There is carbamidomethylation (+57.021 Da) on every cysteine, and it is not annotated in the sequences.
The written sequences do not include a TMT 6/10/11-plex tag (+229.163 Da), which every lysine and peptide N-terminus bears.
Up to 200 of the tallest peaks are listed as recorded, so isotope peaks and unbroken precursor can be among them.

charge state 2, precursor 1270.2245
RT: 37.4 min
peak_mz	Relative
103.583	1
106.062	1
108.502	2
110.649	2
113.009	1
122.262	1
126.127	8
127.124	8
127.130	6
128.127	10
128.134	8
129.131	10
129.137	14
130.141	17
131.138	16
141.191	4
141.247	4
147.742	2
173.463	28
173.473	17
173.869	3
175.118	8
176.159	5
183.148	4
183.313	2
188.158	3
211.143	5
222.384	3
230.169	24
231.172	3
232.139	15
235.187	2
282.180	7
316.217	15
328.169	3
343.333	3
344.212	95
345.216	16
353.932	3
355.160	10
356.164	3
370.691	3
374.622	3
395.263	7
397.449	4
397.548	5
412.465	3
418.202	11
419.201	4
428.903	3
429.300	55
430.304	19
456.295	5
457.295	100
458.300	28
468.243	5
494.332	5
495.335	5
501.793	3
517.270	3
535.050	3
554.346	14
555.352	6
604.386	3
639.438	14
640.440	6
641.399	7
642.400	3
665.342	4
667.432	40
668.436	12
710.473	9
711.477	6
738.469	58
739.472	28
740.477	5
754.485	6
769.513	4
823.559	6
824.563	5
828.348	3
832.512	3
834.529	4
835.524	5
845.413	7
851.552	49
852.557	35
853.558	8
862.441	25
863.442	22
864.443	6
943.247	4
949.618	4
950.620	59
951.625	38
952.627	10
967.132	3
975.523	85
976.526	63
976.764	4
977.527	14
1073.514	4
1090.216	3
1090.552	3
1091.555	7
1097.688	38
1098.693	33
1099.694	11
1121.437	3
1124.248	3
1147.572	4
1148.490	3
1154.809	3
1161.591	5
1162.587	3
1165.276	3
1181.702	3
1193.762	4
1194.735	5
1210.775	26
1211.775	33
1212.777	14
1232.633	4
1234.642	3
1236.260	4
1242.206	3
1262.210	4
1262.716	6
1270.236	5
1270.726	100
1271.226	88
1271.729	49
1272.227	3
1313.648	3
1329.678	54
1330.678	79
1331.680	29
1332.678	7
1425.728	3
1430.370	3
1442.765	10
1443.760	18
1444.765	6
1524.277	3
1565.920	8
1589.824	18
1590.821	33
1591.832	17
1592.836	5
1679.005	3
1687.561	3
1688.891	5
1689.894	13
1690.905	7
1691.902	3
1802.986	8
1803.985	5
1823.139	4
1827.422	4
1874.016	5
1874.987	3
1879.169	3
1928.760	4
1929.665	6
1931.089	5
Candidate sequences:
1. NLPIALVFLPAADIPTFVGEGR [99%]
Modified residues: only the fixed ones
Monoisotopic mass: 2538.4413 Da
Cleavages seen: 18 of 21
From protein: ATP phosphoribosyltransferase (CTHT_0059680, G0SET9)
Position in protein: 53-74
Species: Chaetomium thermophilum
Order not fixed by the main ion series: P15-F17, G19-E20
Interpreted peaks:
175.118,y1
232.139,y2
418.202,y4
517.270,y5
862.441,y8
975.523,y9
1090.552,y10
1161.591,y11
1232.633,y12
1329.678,y13
665.342,y13^2+
1442.765,y14
1589.824,y15
1688.891,y16
344.212,b1
457.295,b2
554.346,b3
667.432,b4
738.469,b5
851.552,b6
950.620,b7
1097.688,b8
1210.775,b9
845.413,y8-NH3
1073.514,y10-NH3
1425.728,y14-NH3
834.529,b6-NH3
316.217,a1
429.300,a2
639.438,a4
710.473,a5
823.559,a6
183.148,int(LP-CO)
211.143,int(LP)
282.180,int(PIA)
355.160,int(PAAD)
395.263,int(LPIA)
468.243,int(PAADI)
494.332,int(PIALV)
641.399,int(PIALVF)
230.169,whole tag
126.127,reporter ion
127.124,reporter ion
127.130,reporter ion
128.127,reporter ion
128.134,reporter ion
129.131,reporter ion
129.137,reporter ion
130.141,reporter ion
131.138,reporter ion
231.172,whole tag 13C
345.216,b1 13C
356.164,int(PAAD) 13C
419.201,y4 13C
430.304,a2 13C
458.300,b2 13C
555.352,b3 13C
640.440,a4 13C
642.400,int(PIALVF) 13C
668.436,b4 13C
711.477,a5 13C
739.472,b5 13C
740.477,b5 13C2
824.563,a6 13C
852.557,b6 13C
853.558,b6 13C2
863.442,y8 13C
864.443,y8 13C2
951.625,b7 13C
952.627,b7 13C2
976.526,y9 13C
977.527,y9 13C2
1098.693,b8 13C
1099.694,b8 13C2
1162.587,y11 13C
1211.775,b9 13C
1212.777,b9 13C2
1330.678,y13 13C
1331.680,y13 13C2
1332.678,y13 13C3
1590.821,y15 13C
1591.832,y15 13C2
1592.836,y15 13C3

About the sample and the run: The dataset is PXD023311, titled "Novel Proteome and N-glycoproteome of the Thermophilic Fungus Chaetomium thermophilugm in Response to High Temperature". Taxon: Thermochaetoides thermophila. Conditions of this sample: strain: CGMCC 3.17990; material: mycelium; medium: CCM medium; time: 3 days growth; temperature: 30, 50 and 55 °C mixed in one TMT set; fraction: 7. The digest was prepared with trypsin. The peptide ions were fragmented by HCD; the mass spectrometer was Q Exactive Plus.